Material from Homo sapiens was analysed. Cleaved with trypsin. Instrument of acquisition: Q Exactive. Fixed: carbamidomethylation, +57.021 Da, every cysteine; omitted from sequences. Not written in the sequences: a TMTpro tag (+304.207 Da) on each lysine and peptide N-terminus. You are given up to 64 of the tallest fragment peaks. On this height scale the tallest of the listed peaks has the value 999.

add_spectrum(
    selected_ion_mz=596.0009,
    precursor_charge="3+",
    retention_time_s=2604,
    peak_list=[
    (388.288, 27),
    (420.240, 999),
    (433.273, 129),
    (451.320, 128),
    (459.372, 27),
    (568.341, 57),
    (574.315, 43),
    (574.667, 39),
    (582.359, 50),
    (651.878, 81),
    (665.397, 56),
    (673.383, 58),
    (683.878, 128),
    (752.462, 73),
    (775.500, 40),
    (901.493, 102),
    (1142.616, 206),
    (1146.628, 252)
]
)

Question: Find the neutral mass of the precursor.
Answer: That works out to 1784.981 Da: (m/z − 1.00728) × 3.

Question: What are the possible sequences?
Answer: DPGVLDRM[Oxidation]MK (90%) / DPGVLDRMM[Oxidation]K (5%)

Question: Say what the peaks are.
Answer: b1 420.240, y1 451.320, b3 574.315, precursor-CH4SO 3+ 574.667, y2 582.359, y9-CH4SO 2+ 651.878, y3-CH4SO 665.397, b4 673.383, y9 2+ 683.878, b6 901.493

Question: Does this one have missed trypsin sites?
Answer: 1, located after R7.

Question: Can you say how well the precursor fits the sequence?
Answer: The calculated value is m/z 595.9997, and the resulting error is +1.9 ppm.

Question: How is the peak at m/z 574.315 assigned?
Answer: The peak at m/z 574.315 belongs to b3, i.e. the first 3 residues (DPG), charge 1+.

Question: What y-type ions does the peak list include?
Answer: y1, y2 and y9.